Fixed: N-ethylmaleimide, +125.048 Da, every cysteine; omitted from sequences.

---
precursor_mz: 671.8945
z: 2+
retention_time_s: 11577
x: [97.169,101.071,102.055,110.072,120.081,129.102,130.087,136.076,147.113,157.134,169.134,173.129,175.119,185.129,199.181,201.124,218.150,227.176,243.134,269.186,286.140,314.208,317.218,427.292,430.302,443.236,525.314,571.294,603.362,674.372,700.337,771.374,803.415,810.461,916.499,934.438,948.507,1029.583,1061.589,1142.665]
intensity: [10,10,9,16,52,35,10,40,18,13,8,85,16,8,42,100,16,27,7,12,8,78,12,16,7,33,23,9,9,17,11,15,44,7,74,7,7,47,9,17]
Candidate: SLLLLEDELVAK (confidence 99%)
Mods: none | Molecular formula: C61H107N13O20 | Calculated mass: 1341.7755 Da | Error: -0.8 ppm | Intensity explained: 67% | Bond coverage: 9 of 11 | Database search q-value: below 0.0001 | Protein's organism: Drosophila melanogaster | Observed mass: 1341.774 Da
Identified fragments: {"147.113": "y1", "218.150": "y2", "317.218": "y3", "430.302": "y4", "674.372": "y6", "803.415": "y7", "916.499": "y8", "1029.583": "y9", "1142.665": "y10", "201.124": "b2", "314.208": "b3", "427.292": "b4", "129.102": "y1-H2O", "130.087": "y1-NH3", "173.129": "a2", "199.181": "int LL-CO", "227.176": "int LL", "243.134": "int LE", "102.055": "imm. E"}

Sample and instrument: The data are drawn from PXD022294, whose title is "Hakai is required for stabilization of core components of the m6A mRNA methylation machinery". Origin (species): Drosophila melanogaster. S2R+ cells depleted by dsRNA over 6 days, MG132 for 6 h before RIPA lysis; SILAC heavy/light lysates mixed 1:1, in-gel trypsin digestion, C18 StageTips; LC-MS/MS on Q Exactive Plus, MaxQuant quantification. Sample conditions: strain: S2R+; material: cells; genotype: control knockdown (lacZ dsRNA). Proteolytic enzyme: trypsin. MS/MS on Q Exactive Plus, fragmentation by HCD.